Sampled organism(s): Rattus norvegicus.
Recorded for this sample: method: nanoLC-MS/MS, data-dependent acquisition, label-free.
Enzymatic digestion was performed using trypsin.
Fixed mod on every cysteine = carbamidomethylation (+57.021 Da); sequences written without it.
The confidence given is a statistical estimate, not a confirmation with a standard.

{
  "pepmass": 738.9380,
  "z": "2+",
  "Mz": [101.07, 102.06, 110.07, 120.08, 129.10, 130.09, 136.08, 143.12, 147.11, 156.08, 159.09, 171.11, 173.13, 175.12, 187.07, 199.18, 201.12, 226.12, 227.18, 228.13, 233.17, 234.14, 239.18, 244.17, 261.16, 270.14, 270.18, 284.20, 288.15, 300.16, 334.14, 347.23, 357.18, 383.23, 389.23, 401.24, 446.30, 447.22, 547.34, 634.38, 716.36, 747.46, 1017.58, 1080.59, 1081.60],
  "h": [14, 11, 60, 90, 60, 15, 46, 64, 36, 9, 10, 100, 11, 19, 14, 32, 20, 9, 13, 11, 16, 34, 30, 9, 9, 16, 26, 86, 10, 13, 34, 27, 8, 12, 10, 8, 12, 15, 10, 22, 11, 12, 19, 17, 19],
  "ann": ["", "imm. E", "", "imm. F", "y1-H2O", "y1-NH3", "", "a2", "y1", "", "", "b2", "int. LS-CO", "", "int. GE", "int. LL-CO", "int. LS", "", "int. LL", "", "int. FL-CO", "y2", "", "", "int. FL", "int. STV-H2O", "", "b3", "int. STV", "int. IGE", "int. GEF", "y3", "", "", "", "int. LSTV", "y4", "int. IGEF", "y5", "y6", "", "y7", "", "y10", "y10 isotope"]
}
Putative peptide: GLLIGEFLSTVLSK
Posterior probability: 99%
Molecular formula: C69H117N15O20
Mass error: +1.0 ppm
Share of listed intensity explained: 73%
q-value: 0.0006
Observed mass: 1475.861 Da
Stretches of unproven order: G1-L2, G5-F7